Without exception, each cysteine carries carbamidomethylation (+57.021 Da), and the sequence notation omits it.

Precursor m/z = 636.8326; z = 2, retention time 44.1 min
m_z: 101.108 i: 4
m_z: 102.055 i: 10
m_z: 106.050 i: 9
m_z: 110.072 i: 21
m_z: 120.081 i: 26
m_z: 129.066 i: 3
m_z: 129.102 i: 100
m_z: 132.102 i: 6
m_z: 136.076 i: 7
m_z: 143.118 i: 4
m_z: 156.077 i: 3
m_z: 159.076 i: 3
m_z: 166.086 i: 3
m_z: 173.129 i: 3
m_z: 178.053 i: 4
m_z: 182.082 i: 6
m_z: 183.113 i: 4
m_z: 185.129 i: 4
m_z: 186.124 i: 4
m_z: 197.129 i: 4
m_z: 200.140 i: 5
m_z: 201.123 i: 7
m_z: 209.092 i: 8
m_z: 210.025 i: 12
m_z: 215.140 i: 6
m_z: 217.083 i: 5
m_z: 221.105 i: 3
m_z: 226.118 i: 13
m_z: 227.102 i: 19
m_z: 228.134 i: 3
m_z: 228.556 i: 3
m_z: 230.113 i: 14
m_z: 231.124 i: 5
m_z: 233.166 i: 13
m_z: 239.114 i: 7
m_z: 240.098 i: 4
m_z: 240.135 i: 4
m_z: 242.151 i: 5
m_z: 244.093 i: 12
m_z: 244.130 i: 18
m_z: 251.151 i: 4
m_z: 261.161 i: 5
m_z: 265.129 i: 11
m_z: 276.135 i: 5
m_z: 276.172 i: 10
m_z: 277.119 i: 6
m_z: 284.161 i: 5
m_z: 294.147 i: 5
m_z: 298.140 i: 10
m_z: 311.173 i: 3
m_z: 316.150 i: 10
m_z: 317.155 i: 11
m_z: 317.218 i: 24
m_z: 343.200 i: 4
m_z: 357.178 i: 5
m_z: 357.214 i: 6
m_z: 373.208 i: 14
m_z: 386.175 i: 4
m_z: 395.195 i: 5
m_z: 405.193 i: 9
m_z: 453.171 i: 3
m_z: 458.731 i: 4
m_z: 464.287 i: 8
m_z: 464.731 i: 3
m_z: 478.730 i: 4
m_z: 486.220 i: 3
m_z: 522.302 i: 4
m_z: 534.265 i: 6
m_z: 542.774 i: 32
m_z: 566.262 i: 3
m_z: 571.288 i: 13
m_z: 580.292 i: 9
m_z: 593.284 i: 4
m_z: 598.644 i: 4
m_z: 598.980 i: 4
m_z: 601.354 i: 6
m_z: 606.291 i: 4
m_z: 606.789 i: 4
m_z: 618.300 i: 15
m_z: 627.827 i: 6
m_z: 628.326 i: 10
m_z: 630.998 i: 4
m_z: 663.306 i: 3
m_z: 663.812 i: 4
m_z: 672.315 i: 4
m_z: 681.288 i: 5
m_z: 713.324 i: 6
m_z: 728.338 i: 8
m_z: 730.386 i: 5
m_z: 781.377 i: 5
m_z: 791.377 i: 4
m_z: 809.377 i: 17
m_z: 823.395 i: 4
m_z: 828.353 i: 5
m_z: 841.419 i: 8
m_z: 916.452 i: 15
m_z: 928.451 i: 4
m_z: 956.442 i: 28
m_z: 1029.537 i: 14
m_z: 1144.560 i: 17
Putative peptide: KDLGEEHFKGL, probability 0.99
Modifications: none
Elemental formula: C57H89N15O18
Calculated monoisotopic mass: 1271.6510 Da
Error: -0.3 ppm
Intensity explained: 45%
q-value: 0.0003
Organism: Bos taurus
Observed mass: 1271.651 Da
Residues the ladder does not order: G4-E5
Fragment ions: {"542.774": "b9^2", "956.442": "b8", "120.081": "imm. F", "317.218": "y3", "110.072": "imm. H", "227.102": "b2-NH3", "244.130": "b2", "1144.560": "y10", "809.377": "b7", "916.452": "y8", "1029.537": "y9", "571.288": "b10^2", "226.118": "b2-H2O", "628.326": "parent-NH3^2", "102.055": "imm. E", "276.172": "FK internal", "405.193": "b7^2", "841.419": "y7-H2O", "464.287": "y4", "601.354": "y5", "357.214": "b3", "534.265": "b9-NH3^2", "627.827": "parent-H2O^2", "132.102": "y1", "357.178": "y6-NH3^2", "730.386": "y6", "101.108": "a1", "672.315": "b6", "186.124": "KG internal", "478.730": "b8^2", "928.451": "a8", "791.377": "b7-H2O", "458.731": "y8^2", "453.171": "GEEH internal"}

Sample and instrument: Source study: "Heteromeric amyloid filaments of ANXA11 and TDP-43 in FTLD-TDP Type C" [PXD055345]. The sample was taken from Homo sapiens. Peptides were produced with chymotrypsin as the protease. The fragmentation method was HCD, and the measurements were made on Q Exactive Plus.